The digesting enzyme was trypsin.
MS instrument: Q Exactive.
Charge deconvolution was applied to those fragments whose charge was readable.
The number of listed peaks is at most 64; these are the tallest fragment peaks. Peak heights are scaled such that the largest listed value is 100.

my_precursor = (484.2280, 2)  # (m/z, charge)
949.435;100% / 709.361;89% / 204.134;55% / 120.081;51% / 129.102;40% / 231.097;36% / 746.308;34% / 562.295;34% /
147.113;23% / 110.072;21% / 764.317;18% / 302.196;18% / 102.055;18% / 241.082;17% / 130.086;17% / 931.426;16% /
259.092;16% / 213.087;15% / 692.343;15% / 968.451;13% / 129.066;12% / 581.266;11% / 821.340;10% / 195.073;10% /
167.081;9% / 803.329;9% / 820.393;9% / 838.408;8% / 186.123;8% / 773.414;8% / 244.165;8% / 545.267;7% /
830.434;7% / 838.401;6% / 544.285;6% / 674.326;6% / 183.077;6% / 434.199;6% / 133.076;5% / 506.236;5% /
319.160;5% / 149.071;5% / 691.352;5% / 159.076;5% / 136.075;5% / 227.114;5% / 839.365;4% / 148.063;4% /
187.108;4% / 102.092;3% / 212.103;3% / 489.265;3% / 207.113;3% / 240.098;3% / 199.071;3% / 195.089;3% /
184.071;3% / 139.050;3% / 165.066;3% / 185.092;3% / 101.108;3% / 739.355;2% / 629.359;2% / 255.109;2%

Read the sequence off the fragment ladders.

The neutral mass is 966.441 Da for the 2+ precursor at m/z 484.2280.

y ions in order from the C-terminus, measured from water plus a proton (19.018):
y1 147.113: +128.095 = K
y2 204.134: +57.021 = G
y3 319.160: +115.026 = D
y5 562.295: +243.135 = maybe D + K, or R + S; order not shown
y6 709.361: +147.066 = F
y7 838.408: +129.047 = E
The gap from the last y ion to the whole peptide (MH+) is 129.04, which corresponds to E

b ladder, read from the N-terminal end, beginning with a proton (1.007):
b2 259.092: +258.085 = a mass that would fit E + E
b? 764.317: +505.225 = a gap, not read here
b? 821.340: +57.023 = G
Step from the last b ion to MH+ less water: 128.10 = K

Result: EEF[243.135]DGK, incomplete where a mass is shown.

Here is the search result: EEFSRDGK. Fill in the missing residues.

SR weighs 243.133, for the gap of 243.135.
Peptide mass: 966.441 Da (calculated).

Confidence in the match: 99%
Fragment ions: 101.108: imm K, 102.055: a(1), 120.081: imm F, 129.102: y(1)-H2O, 130.086: y(1)-NH3, 147.113: y(1), 186.123: y(2)-H2O, 187.108: y(2)-NH3, 204.134: y(2), 231.097: a(2), 241.082: b(2)-H2O, 259.092: b(2), 319.160: y(3), 506.236: internal FSRD, 544.285: y(5)-H2O, 545.267: y(5)-NH3, 562.295: y(5), 691.352: y(6)-H2O, 692.343: y(6)-NH3, 709.361: y(6), 746.308: b(6)-H2O, 764.317: b(6), 803.329: b(7)-H2O, 820.393: y(7)-H2O, 821.340: b(7), 838.408: y(7)